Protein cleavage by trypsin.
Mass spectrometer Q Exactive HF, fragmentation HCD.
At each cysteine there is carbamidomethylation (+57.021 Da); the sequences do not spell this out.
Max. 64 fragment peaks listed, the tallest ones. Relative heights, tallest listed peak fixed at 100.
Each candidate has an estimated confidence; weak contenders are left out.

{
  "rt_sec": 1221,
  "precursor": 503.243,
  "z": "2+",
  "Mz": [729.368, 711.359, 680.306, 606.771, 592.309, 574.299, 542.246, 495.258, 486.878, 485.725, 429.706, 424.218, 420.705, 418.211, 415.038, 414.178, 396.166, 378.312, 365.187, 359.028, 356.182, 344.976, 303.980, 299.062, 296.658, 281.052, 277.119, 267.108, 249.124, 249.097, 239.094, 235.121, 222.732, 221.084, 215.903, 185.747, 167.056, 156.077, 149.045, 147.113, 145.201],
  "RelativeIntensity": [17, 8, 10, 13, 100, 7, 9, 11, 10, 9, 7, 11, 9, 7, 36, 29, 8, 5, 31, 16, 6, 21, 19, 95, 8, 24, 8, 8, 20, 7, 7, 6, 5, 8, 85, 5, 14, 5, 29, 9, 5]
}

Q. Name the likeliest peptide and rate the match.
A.
1. FEHPAGGYK, 99%

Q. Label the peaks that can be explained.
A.
* 147.113 = y(1)
* 249.124 = a(2)
* 277.119 = b(2)
* 296.658 = y(6)++
* 365.187 = y(7)++
* 396.166 = b(3)-H2O
* 414.178 = b(3)
* 420.705 = y(8)-H2O++
* 424.218 = y(4)
* 429.706 = y(8)++
* 495.258 = y(5)
* 592.309 = y(6)
* 729.368 = y(7)

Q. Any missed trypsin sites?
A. Missed cleavages: none.